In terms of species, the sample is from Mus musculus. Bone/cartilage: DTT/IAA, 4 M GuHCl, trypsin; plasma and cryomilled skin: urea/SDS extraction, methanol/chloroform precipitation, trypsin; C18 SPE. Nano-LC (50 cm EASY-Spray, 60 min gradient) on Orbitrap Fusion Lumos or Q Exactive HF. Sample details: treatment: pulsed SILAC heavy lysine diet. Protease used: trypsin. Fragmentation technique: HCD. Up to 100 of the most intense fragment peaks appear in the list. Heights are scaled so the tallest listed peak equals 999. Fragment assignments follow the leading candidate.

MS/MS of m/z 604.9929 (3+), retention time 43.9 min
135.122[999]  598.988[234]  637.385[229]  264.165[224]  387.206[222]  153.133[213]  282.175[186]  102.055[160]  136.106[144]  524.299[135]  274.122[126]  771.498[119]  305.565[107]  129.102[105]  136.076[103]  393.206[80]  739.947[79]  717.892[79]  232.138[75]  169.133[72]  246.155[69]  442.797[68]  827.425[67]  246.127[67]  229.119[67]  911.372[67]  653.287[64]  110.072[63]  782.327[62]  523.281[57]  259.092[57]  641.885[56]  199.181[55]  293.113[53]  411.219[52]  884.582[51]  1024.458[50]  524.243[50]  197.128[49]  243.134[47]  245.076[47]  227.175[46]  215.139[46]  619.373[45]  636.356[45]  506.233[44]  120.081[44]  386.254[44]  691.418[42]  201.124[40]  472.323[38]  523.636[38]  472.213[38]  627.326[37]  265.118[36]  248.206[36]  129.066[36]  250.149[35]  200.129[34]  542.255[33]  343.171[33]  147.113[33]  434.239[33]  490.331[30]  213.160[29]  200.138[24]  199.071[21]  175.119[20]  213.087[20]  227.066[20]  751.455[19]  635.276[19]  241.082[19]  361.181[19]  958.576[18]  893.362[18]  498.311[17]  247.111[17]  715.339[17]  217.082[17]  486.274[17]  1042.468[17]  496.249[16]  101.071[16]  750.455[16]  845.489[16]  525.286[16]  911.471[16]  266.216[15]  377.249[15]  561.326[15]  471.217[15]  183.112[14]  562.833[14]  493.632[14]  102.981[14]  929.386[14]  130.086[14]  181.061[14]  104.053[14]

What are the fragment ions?
153.133 y1 | 282.175 y2 | 411.219 y3 | 524.299 y4 | 637.385 y5 | 771.498 y6 | 386.254 y6^2 | 884.582 y7 | 442.797 y7^2 | 636.356 y10^2 | 717.892 y11^2 | 523.636 y12^3 | 245.076 b2 | 542.255 b4 | 929.386 b7 | 1042.468 b8 | 135.122 y1-H2O | 136.106 y1-NH3 | 264.165 y2-H2O | 393.206 y3-H2O | 619.373 y5-H2O | 377.249 y6-H2O^2 | 498.311 y8-H2O^2 | 562.833 y9-H2O^2 | 227.066 b2-H2O | 361.181 b3-H2O | 524.243 b4-H2O | 653.287 b5-H2O | 782.327 b6-H2O | 911.372 b7-H2O | 1024.458 b8-H2O | 102.055 a1 | 217.082 a2 | 598.988 precursor-H2O^3 | 199.181 internal LL-CO | 215.139 internal EI-CO | 227.175 internal LL | 241.082 internal EE-H2O | 243.134 internal EI | 248.206 internal IK[+6.0201] | 250.149 internal DK[+6.0201] | 259.092 internal EE | 265.118 internal YE-CO | 293.113 internal YE | 490.331 internal EIK[+6.0201]L | 136.076 Imm-Y

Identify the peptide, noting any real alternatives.
EDK[+6.0201]YEEEIK[+6.0201]LLEEK[+6.0201]
P(correct): 99%
Not ruled out: none found